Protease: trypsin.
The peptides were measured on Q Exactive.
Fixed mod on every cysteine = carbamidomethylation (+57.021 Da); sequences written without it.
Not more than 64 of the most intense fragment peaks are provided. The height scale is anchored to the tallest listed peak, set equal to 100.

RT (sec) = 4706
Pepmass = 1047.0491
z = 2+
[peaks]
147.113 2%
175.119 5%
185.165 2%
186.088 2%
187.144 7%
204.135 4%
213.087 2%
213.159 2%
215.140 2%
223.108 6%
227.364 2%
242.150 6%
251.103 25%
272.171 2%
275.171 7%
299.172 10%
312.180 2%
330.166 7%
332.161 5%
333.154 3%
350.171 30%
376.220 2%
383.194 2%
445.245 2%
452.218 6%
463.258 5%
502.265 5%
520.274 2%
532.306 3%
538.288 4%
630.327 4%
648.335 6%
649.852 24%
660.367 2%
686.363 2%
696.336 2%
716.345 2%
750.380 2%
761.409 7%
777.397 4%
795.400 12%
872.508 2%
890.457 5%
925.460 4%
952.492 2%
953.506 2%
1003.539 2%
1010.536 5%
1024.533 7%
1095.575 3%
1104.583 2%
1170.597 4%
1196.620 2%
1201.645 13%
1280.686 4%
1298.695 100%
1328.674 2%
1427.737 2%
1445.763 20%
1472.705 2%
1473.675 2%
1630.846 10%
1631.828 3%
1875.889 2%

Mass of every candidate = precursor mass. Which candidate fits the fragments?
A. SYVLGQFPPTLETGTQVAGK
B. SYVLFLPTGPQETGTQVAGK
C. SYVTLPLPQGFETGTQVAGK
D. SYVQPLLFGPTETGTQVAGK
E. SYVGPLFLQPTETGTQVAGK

A, peptide SYVLGQFPPTLETGTQVAGK. For the b and y ions, the match counts are 19 for A, 11 for B, 9 for C, 9 for D and 9 for E.

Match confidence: 99%
Explained peaks:
y1: 147.113
VL-CO internal: 185.165
GQ internal: 186.088
TL-CO internal: 187.144
y2: 204.135
VL internal: 213.159
TL internal: 215.140
a2: 223.108
b2: 251.103
y3: 275.171
LGQ internal: 299.172
b3-H2O: 332.161
GQF internal: 333.154
b3: 350.171
YVL internal: 376.220
b4-H2O: 445.245
b4: 463.258
b5: 520.274
PPTLE internal: 538.288
b6-H2O: 630.327
b6: 648.335
y13++: 649.852
y7: 660.367
y8: 761.409
b7-H2O: 777.397
b7: 795.400
y9: 890.457
y10: 1003.539
y11: 1104.583
y12: 1201.645
y13-H2O: 1280.686
y13: 1298.695
y14-H2O: 1427.737
y14: 1445.763
y16: 1630.846